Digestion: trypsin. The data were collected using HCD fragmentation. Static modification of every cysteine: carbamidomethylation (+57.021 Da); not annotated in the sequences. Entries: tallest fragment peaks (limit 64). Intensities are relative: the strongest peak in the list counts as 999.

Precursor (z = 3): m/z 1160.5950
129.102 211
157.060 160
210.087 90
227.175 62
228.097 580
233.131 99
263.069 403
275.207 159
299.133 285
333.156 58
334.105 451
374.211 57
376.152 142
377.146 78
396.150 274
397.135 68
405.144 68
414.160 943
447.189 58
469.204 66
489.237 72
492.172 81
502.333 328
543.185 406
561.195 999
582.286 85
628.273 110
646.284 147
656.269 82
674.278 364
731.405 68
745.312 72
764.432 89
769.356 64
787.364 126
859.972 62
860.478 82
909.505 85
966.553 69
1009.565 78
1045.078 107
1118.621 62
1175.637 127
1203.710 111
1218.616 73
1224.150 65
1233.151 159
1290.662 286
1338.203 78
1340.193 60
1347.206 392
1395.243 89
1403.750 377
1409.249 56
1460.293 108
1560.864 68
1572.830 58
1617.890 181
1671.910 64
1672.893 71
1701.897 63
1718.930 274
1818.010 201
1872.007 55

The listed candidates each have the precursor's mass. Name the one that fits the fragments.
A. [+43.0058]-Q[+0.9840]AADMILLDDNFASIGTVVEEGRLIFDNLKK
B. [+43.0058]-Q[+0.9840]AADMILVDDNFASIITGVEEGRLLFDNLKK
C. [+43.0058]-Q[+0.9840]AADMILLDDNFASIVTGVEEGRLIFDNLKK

[+43.0058]-Q[+0.9840]AADMILLDDNFASIVTGVEEGRLIFDNLKK, listed as C.

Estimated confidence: 99%
Assignments:
y1-H2O	129.10
int IL	227.18
y2	275.21
int NFA	333.16
int DNF	377.15
int DDNF	492.17
y4	502.33
b5-H2O	543.19
b5	561.20
a6	646.28
b6-H2O	656.27
b6	674.28
y12(2+)	731.41
y6	764.43
b7-H2O	769.36
b7	787.36
y15(2+)	859.97
y7-NH3	860.48
y16(2+)	909.51
y18(2+)	1009.57
y19(2+)	1045.08
y20(2+)	1118.62
y21(2+)	1175.64
y10	1203.71
y22-H2O(2+)	1224.15
y22(2+)	1233.15
y23(2+)	1290.66
y24-H2O(2+)	1338.20
y24(2+)	1347.21
y25-NH3(2+)	1395.24
y25(2+)	1403.75
y26(2+)	1460.29
y13	1560.86
y14	1617.89
y15-NH3	1701.90
y15	1718.93
y16	1818.01